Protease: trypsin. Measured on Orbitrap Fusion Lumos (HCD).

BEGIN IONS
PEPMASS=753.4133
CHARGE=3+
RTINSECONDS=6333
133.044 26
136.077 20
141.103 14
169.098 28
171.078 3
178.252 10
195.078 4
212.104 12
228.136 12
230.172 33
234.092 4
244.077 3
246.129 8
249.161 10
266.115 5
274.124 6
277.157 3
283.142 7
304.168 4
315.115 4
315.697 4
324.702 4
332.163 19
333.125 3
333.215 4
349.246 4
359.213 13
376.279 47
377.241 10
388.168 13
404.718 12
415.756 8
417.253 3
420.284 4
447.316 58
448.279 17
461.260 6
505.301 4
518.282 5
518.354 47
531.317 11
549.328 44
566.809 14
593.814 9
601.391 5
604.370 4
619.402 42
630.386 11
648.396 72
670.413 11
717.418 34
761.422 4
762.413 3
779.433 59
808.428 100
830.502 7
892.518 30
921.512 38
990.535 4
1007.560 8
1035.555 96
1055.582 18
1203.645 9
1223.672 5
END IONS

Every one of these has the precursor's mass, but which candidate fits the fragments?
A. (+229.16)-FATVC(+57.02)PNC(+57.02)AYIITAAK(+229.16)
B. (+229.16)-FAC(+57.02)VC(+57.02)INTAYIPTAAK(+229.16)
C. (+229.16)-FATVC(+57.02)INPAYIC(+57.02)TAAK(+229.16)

Option: C; peptide: (+229.16)-FATVC(+57.02)INPAYIC(+57.02)TAAK(+229.16). Matched b and y fragment ions: 9 for A, 6 for B and 16 for C.

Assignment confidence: 0.99
Peak identities:
376.279	y1 +K(+229.16)
447.316	y2 +A
518.354	y3 +A
619.402	y4 +T
779.433	y5 +C(+57.02)
892.518	y6 +I
1055.582	y7 +Y
1223.672	y9 +PA
377.241	b1 +(+229.16)-F
448.279	b2 +A
549.328	b3 +T
648.396	b4 +V
808.428	b5 +C(+57.02)
921.512	b6 +I
1035.555	b7 +N
1203.645	b9 +PA
601.391	y4-H2O
761.422	y5-H2O
762.413	y5-NH3
531.317	b3-H2O
630.386	b4-H2O
349.246	a1
420.284	a2
1007.560	a7
141.103	internal-PA-CO
169.098	internal-PA
212.104	internal-NP
228.136	internal-IN
246.129	internal-C(+57.02)I-CO
249.161	internal-YI-CO
274.124	internal-C(+57.02)I
277.157	internal-YI
283.142	internal-NPA
315.115	internal-C(+57.02)TA-H2O
332.163	internal-PAY
333.125	internal-C(+57.02)TA
388.168	internal-C(+57.02)IN
133.044	immonium C(cam)
136.077	immonium Y
230.172	intact tag